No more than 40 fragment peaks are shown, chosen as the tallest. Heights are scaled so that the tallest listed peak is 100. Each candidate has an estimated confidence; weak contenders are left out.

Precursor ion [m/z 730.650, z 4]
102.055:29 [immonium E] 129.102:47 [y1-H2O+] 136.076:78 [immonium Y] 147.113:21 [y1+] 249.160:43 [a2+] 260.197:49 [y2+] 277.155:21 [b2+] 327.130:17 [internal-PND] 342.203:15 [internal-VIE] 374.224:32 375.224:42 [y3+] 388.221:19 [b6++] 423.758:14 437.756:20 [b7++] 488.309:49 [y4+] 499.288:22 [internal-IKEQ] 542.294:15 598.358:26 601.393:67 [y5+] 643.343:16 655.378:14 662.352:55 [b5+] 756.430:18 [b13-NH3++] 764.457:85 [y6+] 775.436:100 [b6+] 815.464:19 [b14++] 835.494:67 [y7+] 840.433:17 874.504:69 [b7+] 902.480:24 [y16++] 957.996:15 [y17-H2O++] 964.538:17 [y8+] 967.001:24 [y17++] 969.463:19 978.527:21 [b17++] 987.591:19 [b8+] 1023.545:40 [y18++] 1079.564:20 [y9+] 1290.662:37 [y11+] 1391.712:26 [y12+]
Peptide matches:
1. YIKEQIVIENGKITPNDEAYLIDLK, probability 99%
Mods: none | Bond coverage: 17 of 24 | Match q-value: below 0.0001 | Neutral mass: 2918.571 Da | Residues whose order the peaks leave open: Y1-I2, K3-Q5, N10-I13, P15-N16

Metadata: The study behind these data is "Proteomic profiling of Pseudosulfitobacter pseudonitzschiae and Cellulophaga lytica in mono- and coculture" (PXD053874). The study covers Cellulophaga lytica and Pseudosulfitobacter pseudonitzschiae. The study examines how coculture on agar affects the proteomes of the marine bacteria Pseudosulfitobacter pseudonitzschiae SW and Cellulophaga lytica PlyA2, which interact through microbial hitchhiking. Monocultures of each strain and cocultures were grown on rich marine agar, with four biological replicate plates per condition, and analysed by label-free shotgun proteomics. Sample details: material: cells from agar colonies; medium: RMAR agar (1.2% agar). Proteolysis: trypsin. The mass spectrometer used was Orbitrap Exploris 480, with HCD as the fragmentation method.